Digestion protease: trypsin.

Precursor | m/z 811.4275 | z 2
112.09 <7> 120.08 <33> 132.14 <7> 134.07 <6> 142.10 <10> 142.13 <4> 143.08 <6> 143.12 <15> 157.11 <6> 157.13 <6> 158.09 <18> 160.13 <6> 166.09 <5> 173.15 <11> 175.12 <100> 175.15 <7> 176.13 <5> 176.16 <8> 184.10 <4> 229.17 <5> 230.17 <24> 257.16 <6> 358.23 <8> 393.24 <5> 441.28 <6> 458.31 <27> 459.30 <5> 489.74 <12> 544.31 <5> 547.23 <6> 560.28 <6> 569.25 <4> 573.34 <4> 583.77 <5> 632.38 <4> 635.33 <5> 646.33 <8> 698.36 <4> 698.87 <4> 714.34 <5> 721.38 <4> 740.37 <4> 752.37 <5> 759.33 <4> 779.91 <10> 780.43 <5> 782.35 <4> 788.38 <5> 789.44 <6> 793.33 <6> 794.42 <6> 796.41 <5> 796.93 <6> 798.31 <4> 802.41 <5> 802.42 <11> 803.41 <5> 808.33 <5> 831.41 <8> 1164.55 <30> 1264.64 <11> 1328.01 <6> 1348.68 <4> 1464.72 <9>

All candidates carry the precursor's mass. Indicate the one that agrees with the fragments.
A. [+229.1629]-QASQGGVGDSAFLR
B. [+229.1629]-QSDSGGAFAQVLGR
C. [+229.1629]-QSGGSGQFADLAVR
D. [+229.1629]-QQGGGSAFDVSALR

C, i.e. [+229.1629]-QSGGSGQFADLAVR.

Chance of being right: 99%
Annotated peaks: 112.09 is imm. R-NH3; 120.08 is imm. F; 158.09 is y1-NH3; 175.12 is y1; 230.17 is tag ion; 257.16 is y2-NH3; 358.23 is b1; 441.28 is y4-NH3; 458.31 is y4; 573.34 is y5; 646.33 is b5; 802.42 is parent-H2O++; 831.41 is b7; 1164.55 is b10; 1264.64 is y13; 1348.68 is b12